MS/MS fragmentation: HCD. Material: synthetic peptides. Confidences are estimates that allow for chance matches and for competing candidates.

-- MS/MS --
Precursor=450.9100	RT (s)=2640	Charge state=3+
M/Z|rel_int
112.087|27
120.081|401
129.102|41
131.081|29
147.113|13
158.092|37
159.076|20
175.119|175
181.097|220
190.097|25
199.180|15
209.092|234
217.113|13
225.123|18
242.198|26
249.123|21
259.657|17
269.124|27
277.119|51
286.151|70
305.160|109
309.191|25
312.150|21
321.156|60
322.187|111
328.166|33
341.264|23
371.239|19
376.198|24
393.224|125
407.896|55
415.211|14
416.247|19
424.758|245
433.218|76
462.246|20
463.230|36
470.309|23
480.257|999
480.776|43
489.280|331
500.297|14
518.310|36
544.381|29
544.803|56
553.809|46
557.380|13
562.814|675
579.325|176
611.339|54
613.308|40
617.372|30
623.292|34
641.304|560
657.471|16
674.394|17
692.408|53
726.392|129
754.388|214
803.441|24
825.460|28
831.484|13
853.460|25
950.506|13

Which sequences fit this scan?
{"EPFERLVSAFR": "99%"}

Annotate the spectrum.
480.257 = y4+, 562.814 = y9++, 641.304 = b5-H2O+, 120.081 = imm(F), 489.280 = y8++, 424.758 = y7++, 209.092 = b2-H2O+, 754.388 = b6-H2O+, 579.325 = y5+, 175.119 = y1+, 393.224 = y3+, 322.187 = y2+, 305.160 = y2-NH3+, 433.218 = int FER, 286.151 = int ER, 321.156 = b5-H2O++, 407.896 = y10+++, 611.339 = y10++, 692.408 = y6+, 277.119 = int FE, 553.809 = y9-H2O++, 158.092 = y1-NH3+, 463.230 = y4-NH3+, 131.081 = int SA-CO, 112.087 = imm(R-NH3), 853.460 = b7-H2O+, 376.198 = y3-NH3+, 249.123 = int FE-CO, 159.076 = int SA, 462.246 = y4-H2O+, 416.247 = y7-NH3++, 674.394 = y6-H2O+, 415.211 = int FER-H2O, 831.484 = y7-NH3+